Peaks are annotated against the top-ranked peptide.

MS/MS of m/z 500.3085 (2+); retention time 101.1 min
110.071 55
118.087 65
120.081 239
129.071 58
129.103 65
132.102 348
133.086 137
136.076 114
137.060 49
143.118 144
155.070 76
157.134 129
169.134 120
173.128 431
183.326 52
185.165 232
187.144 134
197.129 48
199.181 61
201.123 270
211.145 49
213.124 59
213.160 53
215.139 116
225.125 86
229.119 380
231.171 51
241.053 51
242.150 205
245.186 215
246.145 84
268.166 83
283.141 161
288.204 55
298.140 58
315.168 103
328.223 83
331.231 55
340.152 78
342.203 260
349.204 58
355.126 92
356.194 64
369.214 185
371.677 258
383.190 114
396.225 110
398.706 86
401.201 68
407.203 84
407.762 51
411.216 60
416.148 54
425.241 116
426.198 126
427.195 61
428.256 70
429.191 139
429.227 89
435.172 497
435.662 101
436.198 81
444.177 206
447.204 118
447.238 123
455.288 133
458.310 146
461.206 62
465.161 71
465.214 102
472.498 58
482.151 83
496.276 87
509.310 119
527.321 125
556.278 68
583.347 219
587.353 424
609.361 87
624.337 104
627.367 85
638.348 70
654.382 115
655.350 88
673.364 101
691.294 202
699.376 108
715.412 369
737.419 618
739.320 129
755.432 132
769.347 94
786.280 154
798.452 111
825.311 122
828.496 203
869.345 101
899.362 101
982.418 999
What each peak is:
y1: 132.102
y2: 245.186
b2: 229.119
b3: 342.203
b4: 455.288
b5: 583.347
b6: 654.382
b7: 755.432
y3-18: 328.223
y5-18: 527.321
b7-18: 737.419
a2: 201.123
Best candidate: VEIIQATII (near certain)
PTMs: none
Molecular formula: C46H82N10O14
Precursor error: +1.2 ppm
Bond coverage: 7 of 8
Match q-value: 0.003
From protein: Major vault protein (MVP, Q14764)
Order not shown by the fragments: V1-E2

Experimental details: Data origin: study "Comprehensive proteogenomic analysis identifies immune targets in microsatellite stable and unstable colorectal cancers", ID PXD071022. The sample analysed here came from Homo sapiens. Recorded for this sample: material: primary tumor tissue (large intestine); clinical group: mucinous adenocarcinoma; extract: HLA class I peptides (W6/32 immunoprecipitation). The peptides went into the measurement without being digested by a protease. What were the spectra measured on? Orbitrap Ascend.